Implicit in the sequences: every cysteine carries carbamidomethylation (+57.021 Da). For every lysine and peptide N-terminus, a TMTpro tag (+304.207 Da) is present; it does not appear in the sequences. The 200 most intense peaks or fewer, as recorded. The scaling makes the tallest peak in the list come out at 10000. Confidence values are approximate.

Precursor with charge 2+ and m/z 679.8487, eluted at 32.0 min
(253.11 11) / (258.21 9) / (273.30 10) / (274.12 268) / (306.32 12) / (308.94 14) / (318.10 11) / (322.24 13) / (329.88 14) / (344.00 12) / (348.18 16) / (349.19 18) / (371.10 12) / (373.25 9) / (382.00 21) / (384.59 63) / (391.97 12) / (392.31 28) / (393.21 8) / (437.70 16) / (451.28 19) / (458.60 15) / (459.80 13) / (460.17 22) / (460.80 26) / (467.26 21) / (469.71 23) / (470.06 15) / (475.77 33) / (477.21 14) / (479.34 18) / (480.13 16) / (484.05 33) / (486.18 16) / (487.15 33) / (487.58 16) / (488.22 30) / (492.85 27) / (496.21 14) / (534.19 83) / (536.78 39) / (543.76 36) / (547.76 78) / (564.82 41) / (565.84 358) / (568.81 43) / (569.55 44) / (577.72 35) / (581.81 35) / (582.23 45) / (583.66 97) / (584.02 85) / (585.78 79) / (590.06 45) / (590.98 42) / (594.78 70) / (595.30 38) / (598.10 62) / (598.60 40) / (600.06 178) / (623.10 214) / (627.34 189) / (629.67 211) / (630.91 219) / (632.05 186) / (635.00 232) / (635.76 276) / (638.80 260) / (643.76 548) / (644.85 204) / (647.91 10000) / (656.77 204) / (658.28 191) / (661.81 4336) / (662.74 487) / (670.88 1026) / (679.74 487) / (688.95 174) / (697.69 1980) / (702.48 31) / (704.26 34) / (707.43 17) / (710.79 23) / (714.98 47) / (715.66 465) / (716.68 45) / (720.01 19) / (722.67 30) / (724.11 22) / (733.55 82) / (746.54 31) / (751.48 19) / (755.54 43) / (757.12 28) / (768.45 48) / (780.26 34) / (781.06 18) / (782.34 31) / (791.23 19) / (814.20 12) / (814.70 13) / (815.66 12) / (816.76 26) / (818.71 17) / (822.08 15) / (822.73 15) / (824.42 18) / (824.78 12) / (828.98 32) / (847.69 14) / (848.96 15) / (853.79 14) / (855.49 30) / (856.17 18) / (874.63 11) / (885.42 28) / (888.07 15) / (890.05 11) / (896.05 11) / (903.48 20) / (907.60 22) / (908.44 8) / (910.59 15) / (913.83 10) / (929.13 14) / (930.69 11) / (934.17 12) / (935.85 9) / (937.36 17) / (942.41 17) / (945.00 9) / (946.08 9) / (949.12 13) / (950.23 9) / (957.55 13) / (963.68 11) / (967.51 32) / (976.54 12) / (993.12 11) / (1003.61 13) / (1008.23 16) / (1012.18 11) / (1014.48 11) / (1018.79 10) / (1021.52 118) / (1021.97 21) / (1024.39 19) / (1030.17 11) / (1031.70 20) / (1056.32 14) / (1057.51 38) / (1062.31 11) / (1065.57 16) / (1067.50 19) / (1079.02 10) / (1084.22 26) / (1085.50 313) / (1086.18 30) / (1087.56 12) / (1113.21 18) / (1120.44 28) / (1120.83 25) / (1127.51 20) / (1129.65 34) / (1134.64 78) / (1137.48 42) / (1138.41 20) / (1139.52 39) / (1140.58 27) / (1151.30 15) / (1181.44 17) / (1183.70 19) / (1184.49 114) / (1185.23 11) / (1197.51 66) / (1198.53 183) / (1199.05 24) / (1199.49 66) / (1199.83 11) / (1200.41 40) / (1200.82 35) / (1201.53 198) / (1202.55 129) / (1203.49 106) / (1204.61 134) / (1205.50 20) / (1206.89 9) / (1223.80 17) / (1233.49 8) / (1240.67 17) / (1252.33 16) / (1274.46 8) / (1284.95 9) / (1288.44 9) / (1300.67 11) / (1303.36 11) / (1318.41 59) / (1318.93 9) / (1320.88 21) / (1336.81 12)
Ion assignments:
| m/z | ion |
|---|---|
| 274.12 | y2 |
| 670.88 | p-H2O^2 |
| 697.69 | b4 |
| 715.66 | y7-H2O |
| 716.68 | y7-H2O isotope |
| 1085.50 | b8 |
Candidates:
#1 SSM(+15.99)AASTEVR [90%]
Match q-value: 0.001
Protein: asparagine synthase (glutamine-hydrolyzing) (KY5_0162c, A0A291Q0G2)
Position in protein: 506-515
Precursor neutral mass: 1357.683 Da
Residues the ladder does not order: S1-A4, A5-E8, V9-R10

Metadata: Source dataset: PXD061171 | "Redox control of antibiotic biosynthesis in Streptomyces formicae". Material from Streptomyces formicae was analysed. Sample details: material: whole-cell biomass; medium: SFM agar; time: 5 days growth. The digest was prepared with trypsin. The instrument was Orbitrap Eclipse, and the fragmentation method was CID. Fragment masses are of low resolution, good to about 0.5 m/z.